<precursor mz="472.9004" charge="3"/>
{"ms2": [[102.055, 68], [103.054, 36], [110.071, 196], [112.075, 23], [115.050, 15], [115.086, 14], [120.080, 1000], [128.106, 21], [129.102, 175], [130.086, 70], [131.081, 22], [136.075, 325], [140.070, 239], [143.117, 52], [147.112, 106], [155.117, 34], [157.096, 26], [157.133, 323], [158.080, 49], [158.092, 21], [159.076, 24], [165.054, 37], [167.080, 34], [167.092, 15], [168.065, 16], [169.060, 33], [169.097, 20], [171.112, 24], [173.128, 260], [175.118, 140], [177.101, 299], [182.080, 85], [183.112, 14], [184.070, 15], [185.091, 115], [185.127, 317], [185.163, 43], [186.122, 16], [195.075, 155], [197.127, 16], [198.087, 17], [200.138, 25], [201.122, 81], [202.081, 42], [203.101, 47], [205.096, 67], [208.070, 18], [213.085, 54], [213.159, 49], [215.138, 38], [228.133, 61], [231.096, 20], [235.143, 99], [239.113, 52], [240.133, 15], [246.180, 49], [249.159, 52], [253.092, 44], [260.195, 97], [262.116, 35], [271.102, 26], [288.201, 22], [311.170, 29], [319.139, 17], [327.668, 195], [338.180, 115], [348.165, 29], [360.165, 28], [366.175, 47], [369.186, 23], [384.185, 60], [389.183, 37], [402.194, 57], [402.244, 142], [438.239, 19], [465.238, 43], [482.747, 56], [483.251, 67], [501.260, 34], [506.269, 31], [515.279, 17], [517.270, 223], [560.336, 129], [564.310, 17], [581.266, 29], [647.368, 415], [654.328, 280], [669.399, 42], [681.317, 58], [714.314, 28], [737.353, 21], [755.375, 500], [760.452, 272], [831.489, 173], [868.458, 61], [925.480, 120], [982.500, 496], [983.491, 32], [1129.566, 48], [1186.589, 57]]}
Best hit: ETGFGGLTHDNLR (confidence 99%)
Modified residues: none
Elemental formula: C60H93N19O21
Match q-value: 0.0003
Measured neutral mass: 1415.679 Da
Order not shown by the fragments: E1-T2
Peak annotations: y1 (175.118), y2 (288.201), y3 (402.244), y4 (517.270), y5 (654.328), y5^2 (327.668), y6 (755.375), y7 (868.458), y8 (925.480), y9 (982.500), y10 (1129.566), y11 (1186.589), b2 (231.096), y1-17 (158.092), y6-18^2 (369.186), y9-18^2 (482.747), b2-18 (213.085), a1 (102.055), a2 (203.101), int(GG) (115.050), int(TG-28) (131.081), int(GL-28) (143.117), int(TG) (159.076), int(GL) (171.112), int(GF-28) (177.101), int(LT-18) (197.127), int(NL-28) (200.138), int(GF) (205.096), int(LT) (215.138), int(NL) (228.133), int(TH) (239.113), int(HD) (253.092), int(GFG) (262.116), int(GFGG) (319.139), H immonium (110.071), F immonium (120.080), y9-18^2 M+1 (483.251)

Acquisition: The proteins underwent trypsin digestion. Instrument: Q Exactive. The peak lists were processed by MaxQuant, which moves fragments of known charge to their 1+ m/z.